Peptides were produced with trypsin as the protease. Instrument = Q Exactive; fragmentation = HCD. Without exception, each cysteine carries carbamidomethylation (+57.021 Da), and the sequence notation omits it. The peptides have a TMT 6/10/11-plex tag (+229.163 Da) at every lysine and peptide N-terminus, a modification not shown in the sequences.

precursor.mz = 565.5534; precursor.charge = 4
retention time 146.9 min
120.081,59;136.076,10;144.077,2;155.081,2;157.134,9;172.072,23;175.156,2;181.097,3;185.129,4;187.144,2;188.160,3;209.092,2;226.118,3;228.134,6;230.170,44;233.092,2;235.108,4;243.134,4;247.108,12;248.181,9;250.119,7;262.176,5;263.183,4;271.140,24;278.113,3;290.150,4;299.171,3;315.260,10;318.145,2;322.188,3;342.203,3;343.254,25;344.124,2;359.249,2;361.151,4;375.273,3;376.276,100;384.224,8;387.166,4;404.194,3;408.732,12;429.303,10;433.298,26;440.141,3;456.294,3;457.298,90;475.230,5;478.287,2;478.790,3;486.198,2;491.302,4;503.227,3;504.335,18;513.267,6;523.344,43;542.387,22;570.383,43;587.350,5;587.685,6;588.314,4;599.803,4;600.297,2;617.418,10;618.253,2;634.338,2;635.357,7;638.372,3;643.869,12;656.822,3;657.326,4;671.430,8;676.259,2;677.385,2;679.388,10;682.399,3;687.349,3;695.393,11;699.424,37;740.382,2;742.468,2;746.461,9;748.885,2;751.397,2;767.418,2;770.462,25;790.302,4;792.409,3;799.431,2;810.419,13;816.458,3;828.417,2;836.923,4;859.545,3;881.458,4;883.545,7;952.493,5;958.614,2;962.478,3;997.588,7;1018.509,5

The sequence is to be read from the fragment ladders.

For precursor m/z 565.5534 and charge 4+: neutral mass 2258.184 Da.

Beginning at water plus a proton (19.018), read the y ions from the C-terminus:
y1 376.276: +357.258 = K(+229.16)
y2 523.344: +147.068 = F
y3 638.372: +115.028 = D
y4 695.393: +57.021 = G
y5 810.419: +115.026 = D
y6 881.458: +71.039 = A
y7 952.493: +71.035 = A
Taking the last y ion from MH+ leaves 1306.70 = residues left unassigned

Beginning at a proton (1.007), read the b ions from the N-terminus:
b1 343.254: +342.247 = L/I with the terminal +229.16
b2 457.298: +114.044 = N
b3 570.383: +113.085 = L/I
b4 699.424: +129.041 = E
b5 770.462: +71.038 = A
b6 883.545: +113.083 = L/I
b7 997.588: +114.043 = N

Joining the ladders at b 997.588 and y 952.493: 310.12 = a mass that would fit F + Y, or M(+15.99) + Y

Putting the steps together: LNLEALN{310.12}AADGDFK. This is not a full sequence. Each L may be isoleucine.

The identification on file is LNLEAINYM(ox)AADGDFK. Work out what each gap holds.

310.12 = YM(ox) (calculated 310.099)
The peptide's calculated mass is 2258.166 Da.

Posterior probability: 90%
Fragment assignments:
ion	m/z
Imm-F	120.081
Imm-Y	136.076
AI-CO internal	157.134
AI internal	185.129
NL internal	228.134
tag ion	230.170
LE internal	243.134
NY-CO internal	250.119
y2++	262.176
NY internal	278.113
AIN internal	299.171
a1	315.260
b1	343.254
y1-NH3	359.249
y1	376.276
a2	429.303
b2	457.298
y2	523.344
a3	542.387
b3	570.383
y3	638.372
a4	671.430
y4-H2O	677.385
b4-NH3	682.399
y4	695.393
b4	699.424
a5	742.468
b5	770.462
y5-H2O	792.409
y5	810.419
y6	881.458
b6	883.545
y7	952.493
b7	997.588